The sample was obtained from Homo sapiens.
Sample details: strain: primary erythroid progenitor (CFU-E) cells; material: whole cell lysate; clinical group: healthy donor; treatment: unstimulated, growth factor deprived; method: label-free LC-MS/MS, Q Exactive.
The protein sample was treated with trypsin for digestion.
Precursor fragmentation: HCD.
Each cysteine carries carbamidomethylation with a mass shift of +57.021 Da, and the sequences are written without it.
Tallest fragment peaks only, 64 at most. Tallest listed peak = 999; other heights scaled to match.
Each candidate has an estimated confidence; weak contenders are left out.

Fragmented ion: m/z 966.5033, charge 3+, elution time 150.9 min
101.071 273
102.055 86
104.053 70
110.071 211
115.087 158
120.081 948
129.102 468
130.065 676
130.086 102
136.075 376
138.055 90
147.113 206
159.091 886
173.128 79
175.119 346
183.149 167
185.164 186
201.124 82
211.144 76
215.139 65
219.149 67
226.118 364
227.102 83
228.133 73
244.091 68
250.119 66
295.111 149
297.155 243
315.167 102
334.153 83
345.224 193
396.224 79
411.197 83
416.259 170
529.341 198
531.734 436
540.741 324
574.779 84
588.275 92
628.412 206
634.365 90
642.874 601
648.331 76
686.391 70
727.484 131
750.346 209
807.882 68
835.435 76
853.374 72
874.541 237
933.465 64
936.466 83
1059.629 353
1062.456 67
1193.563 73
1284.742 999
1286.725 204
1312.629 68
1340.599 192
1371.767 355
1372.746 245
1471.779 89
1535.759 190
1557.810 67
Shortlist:
1. M(ox)FDKQQANTIFWSPQGQFVVLAGLR | 99%
Modified residues: oxidation on M1; Elemental formula: C133H201N35O36S; Precursor mass error: +6.4 ppm; Bonds covered: 13 of 24; Organism: Homo sapiens; Precursor neutral mass: 2896.488 Da; Residues whose order the peaks leave open: M1-F2, D3-T9, F11-W12, P14-Q15, G16-Q17, G23-L24
Fragment matches:
y12 1284.742
imm. F 120.081
imm. W 159.091
y12++ 642.874
b9-H2O++ 531.734
int. PQ 226.118
y13 1371.767
y10 1059.629
y1 175.119
b9++ 540.741
imm. Q 101.071
y8 874.541
y6 628.412
y5 529.341
y3 345.224
y4 416.259
b2 295.111
y7 727.484
b10-H2O++ 588.275
y12-NH3++ 634.365
int. FW 334.153
int. PQGQ 411.197
b10 1193.563
imm. M 104.053
y13++ 686.391
b9-H2O 1062.456
int. TI 215.139